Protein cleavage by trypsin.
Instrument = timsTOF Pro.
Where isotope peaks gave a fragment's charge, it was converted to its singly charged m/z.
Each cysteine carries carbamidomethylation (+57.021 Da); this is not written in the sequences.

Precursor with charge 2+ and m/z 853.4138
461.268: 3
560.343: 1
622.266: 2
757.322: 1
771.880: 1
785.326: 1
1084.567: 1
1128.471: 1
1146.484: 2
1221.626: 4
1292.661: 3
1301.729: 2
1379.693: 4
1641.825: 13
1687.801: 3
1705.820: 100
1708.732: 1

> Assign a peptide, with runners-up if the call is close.
YYSAHYM[Oxidation]TLVVQSK, high, 99%

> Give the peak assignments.
461.268 is y4; 560.343 is y5; 622.266 is b5; 757.322 is a6; 771.880 is y13(2+); 785.326 is b6; 1084.567 is y9; 1128.471 is b9-H2O; 1146.484 is b9; 1221.626 is y10; 1292.661 is y11; 1379.693 is y12; 1705.820 is parent

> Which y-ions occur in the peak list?
y4, y5, y9, y10, y11, y12 and y13.

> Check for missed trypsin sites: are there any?
No, none.

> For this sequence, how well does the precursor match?
theoretical_mz=853.4163; error=-3.0 ppm.